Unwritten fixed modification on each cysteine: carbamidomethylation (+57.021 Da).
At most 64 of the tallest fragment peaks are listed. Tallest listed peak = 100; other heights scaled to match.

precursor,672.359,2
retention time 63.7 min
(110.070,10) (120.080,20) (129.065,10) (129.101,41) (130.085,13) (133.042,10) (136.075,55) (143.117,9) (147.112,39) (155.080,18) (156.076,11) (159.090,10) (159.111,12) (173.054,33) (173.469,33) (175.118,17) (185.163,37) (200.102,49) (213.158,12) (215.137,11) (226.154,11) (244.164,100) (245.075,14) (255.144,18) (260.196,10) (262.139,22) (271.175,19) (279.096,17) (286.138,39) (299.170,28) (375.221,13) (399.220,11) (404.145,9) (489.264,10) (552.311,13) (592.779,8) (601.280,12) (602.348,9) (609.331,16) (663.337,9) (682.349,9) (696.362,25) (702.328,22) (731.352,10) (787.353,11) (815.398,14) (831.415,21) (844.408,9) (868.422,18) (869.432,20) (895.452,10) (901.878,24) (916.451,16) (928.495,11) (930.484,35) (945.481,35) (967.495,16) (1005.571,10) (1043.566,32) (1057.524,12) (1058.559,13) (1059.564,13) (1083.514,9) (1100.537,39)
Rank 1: [+43.0058]-ELLTLDEKDPK
Match probability: 0.85
Explained intensity: 33%; Bond coverage: 6 of 10; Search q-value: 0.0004; Protein match: Small ribosomal subunit protein uS4 (ROHU_016796, A0A498NIR7); Location: 59-69; Organism: Labeo rohita; Measured neutral mass: 1342.703 Da; Order not shown by the fragments: T4-L5, D6-D9
Annotation:
(110.070,10)[none] (120.080,20)[none] (129.065,10)[none] (129.101,41)[y1-H2O] (130.085,13)[y1-NH3] (133.042,10)[none] (136.075,55)[none] (143.117,9)[none] (147.112,39)[y1] (155.080,18)[none] (156.076,11)[none] (159.090,10)[none] (159.111,12)[none] (173.054,33)[b1] (173.469,33)[none] (175.118,17)[none] (185.163,37)[none] (200.102,49)[none] (213.158,12)[none] (215.137,11)[none] (226.154,11)[y2-H2O] (244.164,100)[y2] (245.075,14)[none] (255.144,18)[none] (260.196,10)[none] (262.139,22)[none] (271.175,19)[none] (279.096,17)[none] (286.138,39)[b2] (299.170,28)[none] (375.221,13)[none] (399.220,11)[b3] (404.145,9)[none] (489.264,10)[none] (552.311,13)[none] (592.779,8)[none] (601.280,12)[none] (602.348,9)[none] (609.331,16)[none] (663.337,9)[none] (682.349,9)[none] (696.362,25)[none] (702.328,22)[none] (731.352,10)[y6] (787.353,11)[none] (815.398,14)[none] (831.415,21)[none] (844.408,9)[none] (868.422,18)[none] (869.432,20)[none] (895.452,10)[none] (901.878,24)[none] (916.451,16)[none] (928.495,11)[none] (930.484,35)[none] (945.481,35)[y8] (967.495,16)[b8-H2O] (1005.571,10)[none] (1043.566,32)[none] (1057.524,12)[none] (1058.559,13)[y9] (1059.564,13)[y9 iso1] (1083.514,9)[b9-NH3] (1100.537,39)[b9]

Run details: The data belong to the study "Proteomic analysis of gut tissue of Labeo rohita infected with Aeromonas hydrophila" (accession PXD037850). The biological source of the sample is Labeo rohita. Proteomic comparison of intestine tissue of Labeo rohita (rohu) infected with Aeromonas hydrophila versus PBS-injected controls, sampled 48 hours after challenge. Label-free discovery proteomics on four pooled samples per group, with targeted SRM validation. Sample conditions: material: intestine tissue; treatment: vehicle (PBS injection); time: 48 hours post infection. Protease: trypsin. Fragmentation: HCD; instrument: Orbitrap Fusion.